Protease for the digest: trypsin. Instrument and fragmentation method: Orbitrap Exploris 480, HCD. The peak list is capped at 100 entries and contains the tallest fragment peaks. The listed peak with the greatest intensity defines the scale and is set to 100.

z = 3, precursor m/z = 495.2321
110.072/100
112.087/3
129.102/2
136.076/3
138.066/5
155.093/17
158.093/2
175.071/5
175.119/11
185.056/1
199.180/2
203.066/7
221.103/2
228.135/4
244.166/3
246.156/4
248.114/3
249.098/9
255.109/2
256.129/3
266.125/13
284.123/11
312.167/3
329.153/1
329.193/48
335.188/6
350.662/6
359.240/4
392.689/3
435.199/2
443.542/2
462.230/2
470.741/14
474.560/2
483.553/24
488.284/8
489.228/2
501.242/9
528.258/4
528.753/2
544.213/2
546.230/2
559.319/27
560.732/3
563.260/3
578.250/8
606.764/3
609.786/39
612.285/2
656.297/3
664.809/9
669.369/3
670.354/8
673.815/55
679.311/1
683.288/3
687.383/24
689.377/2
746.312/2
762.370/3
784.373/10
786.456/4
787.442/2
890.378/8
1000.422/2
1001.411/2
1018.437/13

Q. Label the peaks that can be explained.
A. 175.119 y1, 329.193 y3, 501.242 y5, 784.373 y7, 392.689 y7^2, 470.741 y8^2, 528.258 y9^2, 609.786 y10^2, 673.815 y11^2, 266.125 b2, 544.213 b4, 350.662 b5^2, 578.250 b9^2, 606.764 b10^2, 158.093 y1-NH3, 312.167 y3-NH3, 462.230 y8-NH3^2, 664.809 y11-H2O^2, 248.114 b2-H2O, 249.098 b2-NH3, 683.288 b5-NH3, 489.228 prec-H2O^3, 435.199 YDR internal, 563.260 QYDR internal, 110.072 immonium H, 112.087 immonium R-NH3, 136.076 immonium Y

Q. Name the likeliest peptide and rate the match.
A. HQYDRPWGDGPR - near certain, 99%
Likely co-fragmented peptide: DSVQAEIAR (2+), giving 203.066 b2, 246.156 y2, 359.240 y3, 488.284 y4, 559.319 y5, 687.383 y6